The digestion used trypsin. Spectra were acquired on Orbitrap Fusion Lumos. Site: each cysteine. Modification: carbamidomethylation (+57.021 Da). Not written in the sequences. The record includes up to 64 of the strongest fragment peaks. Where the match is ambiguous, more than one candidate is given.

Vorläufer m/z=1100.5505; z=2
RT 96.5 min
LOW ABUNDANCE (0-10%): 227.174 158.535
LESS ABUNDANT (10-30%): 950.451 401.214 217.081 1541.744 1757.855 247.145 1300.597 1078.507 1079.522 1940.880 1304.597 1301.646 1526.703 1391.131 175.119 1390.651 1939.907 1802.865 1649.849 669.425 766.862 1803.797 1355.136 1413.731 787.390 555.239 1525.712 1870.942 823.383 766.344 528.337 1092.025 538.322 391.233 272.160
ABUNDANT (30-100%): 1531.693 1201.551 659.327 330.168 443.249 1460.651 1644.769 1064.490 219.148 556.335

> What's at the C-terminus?
R, that is, arginine.

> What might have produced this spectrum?
SQ(deam)LLLLACVHNYQPCVQR
Confidence: confident, 98%

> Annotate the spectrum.
y1 (175.119), y5 (659.327), y6 (787.390), y7 (950.451), y8 (1064.490), y9 (1201.551), y11 (1460.651), y12 (1531.693), y12++ (766.344), y13 (1644.769), y14 (1757.855), y15 (1870.942), b2 (217.081), b3 (330.168), b4 (443.249), b5 (556.335), b6 (669.425), b12 (1413.731), b5-H2O (538.322), a5 (528.337), precursor-NH3++ (1092.025), int. LL (227.174)

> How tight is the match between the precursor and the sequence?
theoretical_mz=1100.5537; error=-2.9 ppm.